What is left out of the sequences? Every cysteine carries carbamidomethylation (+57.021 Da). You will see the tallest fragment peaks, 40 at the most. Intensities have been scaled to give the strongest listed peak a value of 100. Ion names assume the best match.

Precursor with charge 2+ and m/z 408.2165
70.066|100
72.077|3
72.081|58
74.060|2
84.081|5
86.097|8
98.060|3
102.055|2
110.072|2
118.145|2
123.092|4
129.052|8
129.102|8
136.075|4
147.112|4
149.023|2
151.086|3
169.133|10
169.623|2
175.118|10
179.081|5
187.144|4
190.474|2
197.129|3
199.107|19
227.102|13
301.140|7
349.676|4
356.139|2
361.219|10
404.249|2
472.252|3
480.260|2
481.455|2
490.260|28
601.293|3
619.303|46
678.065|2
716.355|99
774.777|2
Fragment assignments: imm P 70.066, y6 716.355, imm V 72.081, y5 619.303, y4 490.260, int PE-CO 199.107, int PE 227.102, y3 361.219, y1 175.118, a2 169.133, y6-H2O 2+ 349.676, y5-H2O 601.293, b2 197.129, y4-H2O 472.252, imm E 102.055
Candidates: {"VPEESVR": "98%"}
Error: -0.0 ppm
Intensity explained: 82%
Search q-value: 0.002
Protein match: Protein deacetylase HDAC6 (Hdac6, Q9Z2V5)
Location: 873-879
Taxon: Mus musculus
Precursor neutral mass: 814.418 Da
Stretches of unproven order: S5-V6

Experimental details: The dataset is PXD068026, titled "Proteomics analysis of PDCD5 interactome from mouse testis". Source organism: Mus musculus. PDCD5 immunoprecipitation from testis; SDS-PAGE, in-gel reduction, alkylation and trypsin digestion; C18 StageTip cleanup; nano-LC on 25 cm C18 column, 30 min gradient; Q Exactive Plus, HCD, data-dependent acquisition. Sample conditions: material: testis; genotype: wild type; extract: PDCD5 immunoprecipitate. Proteolytic enzyme: trypsin. Instrument used: Q Exactive Plus. Fragment peaks have been charge-reduced to 1+ wherever their charge could be determined.